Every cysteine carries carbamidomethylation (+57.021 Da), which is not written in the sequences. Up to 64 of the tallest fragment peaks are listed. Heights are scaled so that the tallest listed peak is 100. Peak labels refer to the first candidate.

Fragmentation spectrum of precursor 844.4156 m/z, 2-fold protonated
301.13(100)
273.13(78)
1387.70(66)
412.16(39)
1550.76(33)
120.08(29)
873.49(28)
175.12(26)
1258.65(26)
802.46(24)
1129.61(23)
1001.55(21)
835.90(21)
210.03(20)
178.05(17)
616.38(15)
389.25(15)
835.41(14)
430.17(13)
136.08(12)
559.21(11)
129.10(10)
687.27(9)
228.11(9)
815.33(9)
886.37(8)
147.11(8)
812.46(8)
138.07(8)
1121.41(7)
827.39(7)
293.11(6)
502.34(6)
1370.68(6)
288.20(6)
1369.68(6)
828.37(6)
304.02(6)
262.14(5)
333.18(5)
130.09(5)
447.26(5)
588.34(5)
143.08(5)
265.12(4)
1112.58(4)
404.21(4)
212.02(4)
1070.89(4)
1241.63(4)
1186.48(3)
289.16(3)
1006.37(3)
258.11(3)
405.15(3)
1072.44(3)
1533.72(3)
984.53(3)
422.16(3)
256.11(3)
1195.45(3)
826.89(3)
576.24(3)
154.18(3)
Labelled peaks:
175.12  y1 +R
288.20  y2 +L
389.25  y3 +T
502.34  y4 +I
616.38  y5 +N
802.46  y6 +W
873.49  y7 +A
1001.55  y8 +Q
1129.61  y9 +Q
1258.65  y10 +E
1387.70  y11 +E
1550.76  y12 +Y
301.13  b2 +HY
430.17  b3 +E
559.21  b4 +E
687.27  b5 +Q
815.33  b6 +Q
886.37  b7 +A
1072.44  b8 +W
1186.48  b9 +N
984.53  y8-NH3
1112.58  y9-NH3
1241.63  y10-NH3
1369.68  y11-H2O
1370.68  y11-NH3
1533.72  y12-NH3
412.16  b3-H2O
273.13  a2
835.41  precursor-H2O++
835.90  precursor-NH3++
258.11  internal-EQ
265.12  internal-YE-CO
293.11  internal-YE
422.16  internal-YEE
136.08  imm(Y)
Proposed sequence: HYEEQQAWNITLR, 0.99
Formula: C75H110N22O23
Monoisotopic mass: 1686.8114 Da
Share of listed intensity explained: 77%
Cleavages seen: 12 of 12
From protein: NACHT, LRR and PYD domains-containing protein 4 (NLRP4, Q96MN2)

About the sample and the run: Sample source (organism): Homo sapiens. Sample conditions: material: oocyte (single cell); time: metaphase II; treatment: in vitro maturation. The digest was prepared with trypsin. Precursors were fragmented using HCD; instrument: Q Exactive HF.